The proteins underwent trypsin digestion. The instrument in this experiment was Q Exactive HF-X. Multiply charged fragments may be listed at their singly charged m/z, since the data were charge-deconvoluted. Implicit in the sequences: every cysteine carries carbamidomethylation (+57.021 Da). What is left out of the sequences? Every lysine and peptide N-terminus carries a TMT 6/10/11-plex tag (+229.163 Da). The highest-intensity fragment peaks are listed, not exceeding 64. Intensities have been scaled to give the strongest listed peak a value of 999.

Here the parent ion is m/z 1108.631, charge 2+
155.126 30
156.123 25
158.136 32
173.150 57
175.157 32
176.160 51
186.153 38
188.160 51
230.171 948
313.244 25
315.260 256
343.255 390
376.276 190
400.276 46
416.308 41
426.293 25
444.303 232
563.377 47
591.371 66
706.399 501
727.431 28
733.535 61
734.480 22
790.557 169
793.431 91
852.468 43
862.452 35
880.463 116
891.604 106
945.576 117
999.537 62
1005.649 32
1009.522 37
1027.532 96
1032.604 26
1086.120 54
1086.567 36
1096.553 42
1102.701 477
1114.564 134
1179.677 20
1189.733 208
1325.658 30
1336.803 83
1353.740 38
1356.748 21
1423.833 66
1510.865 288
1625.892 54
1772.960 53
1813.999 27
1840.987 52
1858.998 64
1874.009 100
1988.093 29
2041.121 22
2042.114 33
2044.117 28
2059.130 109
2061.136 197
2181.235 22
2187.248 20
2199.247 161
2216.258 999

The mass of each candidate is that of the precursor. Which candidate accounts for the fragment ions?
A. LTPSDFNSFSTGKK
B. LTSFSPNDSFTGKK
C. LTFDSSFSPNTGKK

(C)

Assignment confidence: near certain, 99%
Fragment matches: {"precursor": 2216.258, "whole tag": 230.171, "b4": 706.399, "y6": 1102.701, "b1": 343.255, "y10": 1510.865, "a1": 315.260, "b2": 444.303, "y7": 1189.733, "y1": 376.276, "y3": 790.557, "b8": 1114.564, "b6": 880.463, "y4": 891.604, "y13": 1874.009, "b7": 1027.532, "b5": 793.431, "y8": 1336.803, "b3": 591.371, "y9": 1423.833, "a7": 999.537, "y2": 733.535, "y11": 1625.892, "y12": 1772.960, "b13": 1840.987, "a3": 563.377, "a6": 852.468, "b8-H2O": 1096.553, "a2": 416.308, "b7-H2O": 1009.522, "a8": 1086.567, "b6-H2O": 862.452, "y5": 1005.649, "b10": 1325.658, "int(PNTGK)": 727.431, "b2-H2O": 426.293}